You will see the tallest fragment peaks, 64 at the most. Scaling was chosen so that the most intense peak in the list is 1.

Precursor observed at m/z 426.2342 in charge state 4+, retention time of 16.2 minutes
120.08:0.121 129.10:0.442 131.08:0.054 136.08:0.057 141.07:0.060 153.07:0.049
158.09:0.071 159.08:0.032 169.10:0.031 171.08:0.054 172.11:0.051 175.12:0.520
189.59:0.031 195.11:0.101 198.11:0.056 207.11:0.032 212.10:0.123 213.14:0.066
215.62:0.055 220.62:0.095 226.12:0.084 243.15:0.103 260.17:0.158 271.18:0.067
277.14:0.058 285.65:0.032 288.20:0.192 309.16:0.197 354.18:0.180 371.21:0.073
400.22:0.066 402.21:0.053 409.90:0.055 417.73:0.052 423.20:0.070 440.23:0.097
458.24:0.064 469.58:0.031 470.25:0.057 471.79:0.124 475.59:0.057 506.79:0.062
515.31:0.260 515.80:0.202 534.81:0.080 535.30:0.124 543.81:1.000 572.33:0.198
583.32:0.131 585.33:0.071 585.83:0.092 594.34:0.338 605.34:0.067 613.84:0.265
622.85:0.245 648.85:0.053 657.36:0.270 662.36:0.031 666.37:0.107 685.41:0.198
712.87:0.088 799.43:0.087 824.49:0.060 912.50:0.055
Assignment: KGGQSGTGSTRLFHIR
Chance of being right: 99%
Modifications: none
Theoretical neutral mass: 1700.9070 Da
Error: +0.4 ppm
Explained intensity: 65%
Bond coverage: 11 of 15
Observed mass: 1700.908 Da
Order not shown by the fragments: K1-G3, G8-S9, T10-R11
Ions assigned: 120.08 -> F immonium | 131.08 -> internal GT-CO | 141.07 -> internal GT-H2O | 158.09 -> y1-NH3 | 159.08 -> internal GT | 169.10 -> b2-NH3 | 175.12 -> y1 | 213.14 -> y3²⁺ | 220.62 -> b5-H2O²⁺ | 226.12 -> b3-NH3 | 243.15 -> b3 | 271.18 -> y2-NH3 | 288.20 -> y2 | 354.18 -> b4-NH3 | 371.21 -> b4 | 402.21 -> internal GSTR | 440.23 -> b5-H2O | 458.24 -> b5 | 471.79 -> y7²⁺ | 506.79 -> y8-NH3²⁺ | 534.81 -> y9-H2O²⁺ | 535.30 -> y9-NH3²⁺ | 543.81 -> y9²⁺ | 572.33 -> y4 | 585.33 -> y10-H2O²⁺ | 585.83 -> y10-H2O²⁺ 13C | 594.34 -> y10²⁺ | 613.84 -> y11-H2O²⁺ | 622.85 -> y11²⁺ | 657.36 -> y12-H2O²⁺ | 666.37 -> y12²⁺ | 685.41 -> y5 | 824.49 -> y6-NH3

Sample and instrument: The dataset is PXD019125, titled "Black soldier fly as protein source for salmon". Sample species: Salmo salar. The sample: material: skin mucus; time: 7 weeks of feeding. The proteins had been digested by trypsin. Setup: Q Exactive, HCD.